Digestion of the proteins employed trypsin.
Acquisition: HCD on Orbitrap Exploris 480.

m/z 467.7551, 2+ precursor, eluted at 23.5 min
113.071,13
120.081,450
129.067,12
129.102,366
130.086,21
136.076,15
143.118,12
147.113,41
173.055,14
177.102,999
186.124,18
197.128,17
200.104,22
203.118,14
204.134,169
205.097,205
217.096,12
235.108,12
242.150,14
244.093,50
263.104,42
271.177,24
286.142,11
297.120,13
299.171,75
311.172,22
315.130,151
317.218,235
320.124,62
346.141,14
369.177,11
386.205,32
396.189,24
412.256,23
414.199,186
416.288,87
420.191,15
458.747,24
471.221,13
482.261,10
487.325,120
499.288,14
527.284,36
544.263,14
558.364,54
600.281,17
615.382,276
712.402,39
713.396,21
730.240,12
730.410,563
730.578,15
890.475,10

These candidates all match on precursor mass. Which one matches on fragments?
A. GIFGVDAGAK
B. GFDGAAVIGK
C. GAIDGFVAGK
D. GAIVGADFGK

B, sequence GFDGAAVIGK.

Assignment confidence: very strong, 99%
Labelled peaks:
147.113	y1
204.134	y2
317.218	y3
416.288	y4
487.325	y5
558.364	y6
615.382	y7
730.410	y8
205.097	b2
320.124	b3
129.102	y1-18
130.086	y1-17
186.124	y2-18
712.402	y8-18
600.281	b7-18
177.102	a2
458.747	precursor-18^2+
129.067	internal GA
173.055	internal DG
200.104	internal GAA
235.108	internal FD-28
242.150	internal AAV
244.093	internal DGA
263.104	internal FD
299.171	internal GAAV
315.130	internal DGAA
120.081	immonium F